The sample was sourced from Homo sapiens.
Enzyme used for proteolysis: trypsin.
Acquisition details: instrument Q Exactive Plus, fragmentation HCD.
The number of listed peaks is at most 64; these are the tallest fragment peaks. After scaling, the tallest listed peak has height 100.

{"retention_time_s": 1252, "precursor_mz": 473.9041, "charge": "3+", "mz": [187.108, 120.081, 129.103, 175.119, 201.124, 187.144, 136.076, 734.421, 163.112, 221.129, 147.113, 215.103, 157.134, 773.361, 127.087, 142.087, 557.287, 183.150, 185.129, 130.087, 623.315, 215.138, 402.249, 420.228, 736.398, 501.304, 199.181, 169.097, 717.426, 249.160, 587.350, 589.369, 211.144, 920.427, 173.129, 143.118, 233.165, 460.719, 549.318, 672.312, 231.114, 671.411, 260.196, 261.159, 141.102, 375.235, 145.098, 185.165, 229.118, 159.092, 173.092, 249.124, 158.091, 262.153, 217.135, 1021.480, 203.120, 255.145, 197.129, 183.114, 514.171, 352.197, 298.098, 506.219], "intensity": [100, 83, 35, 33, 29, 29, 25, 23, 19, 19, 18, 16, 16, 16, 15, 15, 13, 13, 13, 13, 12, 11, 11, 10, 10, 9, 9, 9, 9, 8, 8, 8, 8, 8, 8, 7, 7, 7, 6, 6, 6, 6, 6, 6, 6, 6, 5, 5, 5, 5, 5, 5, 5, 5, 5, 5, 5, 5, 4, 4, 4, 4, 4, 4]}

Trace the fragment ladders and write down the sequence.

For the precursor at m/z 473.9041 in charge state 3+, the neutral mass is 1418.690 Da.

y series, read from the C-terminus, beginning at water plus a proton (19.018):
y1 147.113: +128.095 = K
y2 260.196: +113.083 = L/I
y3 420.228: +160.032 = C(+57.02)
y4 557.287: +137.059 = H
y5 672.312: +115.025 = D
y6 773.361: +101.049 = T
y7 920.427: +147.066 = F
y8 1021.480: +101.053 = T
What remains between the final y ion and the whole peptide (MH+)? 398.22 = a gap that this step does not resolve

Sequence with mass gaps: [398.22]TFTDHC[+57.0215]LK. L stands for leucine or isoleucine, which have the same mass.

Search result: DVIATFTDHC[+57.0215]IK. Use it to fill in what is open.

398.22 Da is DVIA, whose residues add up to 398.217.
Peptide mass: 1418.686 Da (calculated).

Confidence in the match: confident
Matched peaks: y1 +K 147.11, y2 +I 260.20, y3 +C[+57.0215] 420.23, y4 +H 557.29, y5 +D 672.31, y6 +T 773.36, y7 +F 920.43, y7++ 460.72, y8 +T 1021.48, b2 +DV 215.10, y1-H2O 129.10, y1-NH3 130.09, a2 187.11, internal-TDHC[+57.0215] 514.17, Imm-F 120.08